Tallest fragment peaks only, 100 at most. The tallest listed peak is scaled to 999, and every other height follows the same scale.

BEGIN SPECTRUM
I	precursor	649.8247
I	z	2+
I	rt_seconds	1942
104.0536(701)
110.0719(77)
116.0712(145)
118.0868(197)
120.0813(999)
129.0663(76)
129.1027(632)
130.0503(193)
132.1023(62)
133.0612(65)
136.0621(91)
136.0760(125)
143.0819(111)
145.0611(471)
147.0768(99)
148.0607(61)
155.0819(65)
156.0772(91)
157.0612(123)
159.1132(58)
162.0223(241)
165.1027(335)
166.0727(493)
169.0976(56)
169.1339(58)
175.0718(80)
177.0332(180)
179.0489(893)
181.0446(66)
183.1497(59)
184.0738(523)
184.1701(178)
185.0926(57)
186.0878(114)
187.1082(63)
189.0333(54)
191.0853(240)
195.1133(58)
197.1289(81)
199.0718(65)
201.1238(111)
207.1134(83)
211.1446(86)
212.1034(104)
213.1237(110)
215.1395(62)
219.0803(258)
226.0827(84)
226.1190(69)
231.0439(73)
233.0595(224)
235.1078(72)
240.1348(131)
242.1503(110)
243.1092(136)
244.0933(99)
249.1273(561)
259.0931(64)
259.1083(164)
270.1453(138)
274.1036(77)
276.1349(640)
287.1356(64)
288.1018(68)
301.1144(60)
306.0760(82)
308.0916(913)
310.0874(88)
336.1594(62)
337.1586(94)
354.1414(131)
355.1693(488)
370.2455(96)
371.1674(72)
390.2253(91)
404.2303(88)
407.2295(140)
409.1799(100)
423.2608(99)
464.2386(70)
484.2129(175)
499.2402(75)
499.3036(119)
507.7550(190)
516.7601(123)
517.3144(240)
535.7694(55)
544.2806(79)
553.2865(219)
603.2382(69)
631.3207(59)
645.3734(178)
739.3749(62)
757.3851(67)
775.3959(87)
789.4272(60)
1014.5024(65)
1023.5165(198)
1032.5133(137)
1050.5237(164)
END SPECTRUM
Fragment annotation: 118.09 [y(1) +V]; 249.13 [y(2) +M]; 336.16 [y(3) +S]; 1023.52 [y(10)]; 276.13 [b(2) +FQ]; 404.23 [b(3) +K]; 517.31 [b(4) +L]; 645.37 [b(5) +Q]; 789.43 [b(7) +GS]; 1050.52 [b(10) +SSS]; 259.11 [b(2)-NH3]; 499.30 [b(4)-H2O]; 1032.51 [b(10)-H2O]; 516.76 [b(10)-H2O++]; 370.25 [int QKL]; 104.05 [imm M]; 120.08 [imm F]
Ranking: {"FQKLQGSSSSMV": "almost certain"}
PTMs: none | Chemical formula: C55H91N15O19S | Theoretical neutral mass: 1297.6336 Da | Precursor error: +0.9 ppm | Matched intensity: 28% | From protein: Vesicle transport protein GOT1A (Golt1a, Q9DCQ3) | Protein's organism: Mus musculus | Neutral mass: 1297.635 Da

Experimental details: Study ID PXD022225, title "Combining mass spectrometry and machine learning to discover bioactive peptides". Source species: Mus musculus. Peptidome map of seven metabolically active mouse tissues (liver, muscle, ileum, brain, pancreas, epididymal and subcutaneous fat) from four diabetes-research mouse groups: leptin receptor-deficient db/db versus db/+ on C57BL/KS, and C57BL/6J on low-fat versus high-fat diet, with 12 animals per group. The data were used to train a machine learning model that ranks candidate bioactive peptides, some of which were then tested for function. These peptides were analyzed without prior protease digestion. Fragmented by HCD.